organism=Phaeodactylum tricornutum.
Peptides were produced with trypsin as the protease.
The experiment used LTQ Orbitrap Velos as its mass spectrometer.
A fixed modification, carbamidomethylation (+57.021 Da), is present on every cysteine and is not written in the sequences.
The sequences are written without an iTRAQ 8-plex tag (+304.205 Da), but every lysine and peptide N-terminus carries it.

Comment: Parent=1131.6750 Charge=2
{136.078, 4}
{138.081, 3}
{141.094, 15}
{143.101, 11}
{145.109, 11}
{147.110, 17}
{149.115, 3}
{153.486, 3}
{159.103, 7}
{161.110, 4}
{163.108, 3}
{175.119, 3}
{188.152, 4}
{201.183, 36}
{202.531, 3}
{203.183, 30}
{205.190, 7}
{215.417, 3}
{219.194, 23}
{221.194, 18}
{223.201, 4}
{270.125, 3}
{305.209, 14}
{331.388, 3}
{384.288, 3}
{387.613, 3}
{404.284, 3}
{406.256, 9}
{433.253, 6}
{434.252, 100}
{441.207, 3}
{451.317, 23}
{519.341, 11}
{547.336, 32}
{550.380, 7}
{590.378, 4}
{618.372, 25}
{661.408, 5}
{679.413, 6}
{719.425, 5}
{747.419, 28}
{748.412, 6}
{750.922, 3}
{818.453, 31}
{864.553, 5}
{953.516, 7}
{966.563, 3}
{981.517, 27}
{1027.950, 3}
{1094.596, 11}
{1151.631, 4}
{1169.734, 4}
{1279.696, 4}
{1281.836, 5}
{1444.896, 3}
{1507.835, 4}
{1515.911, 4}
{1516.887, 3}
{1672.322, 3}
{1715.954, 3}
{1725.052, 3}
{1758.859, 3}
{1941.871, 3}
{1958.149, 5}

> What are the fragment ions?
451.317	y1
550.380	y2
1281.836	y6
1444.896	y7
1515.911	y8
434.252	b1
547.336	b2
618.372	b3
747.419	b4
818.453	b5
981.517	b6
1094.596	b7
1151.631	b8
661.408	y3-18
406.256	a1
519.341	a2
590.378	a3
719.425	a4
953.516	a6
136.078	imm Y
305.209	whole tag

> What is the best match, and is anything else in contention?
EIAEAYLGKEVK
Chance of being right: 99%
Other contenders: -

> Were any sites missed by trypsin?
Cleavage did not occur after K9; the total is 1.

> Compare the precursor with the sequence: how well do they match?
The expected m/z is 1131.6772, making the error -2.0 ppm.

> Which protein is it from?
Protein heat shock protein Hsp70 (HSP70A, B7FQ84), residues 131 to 142.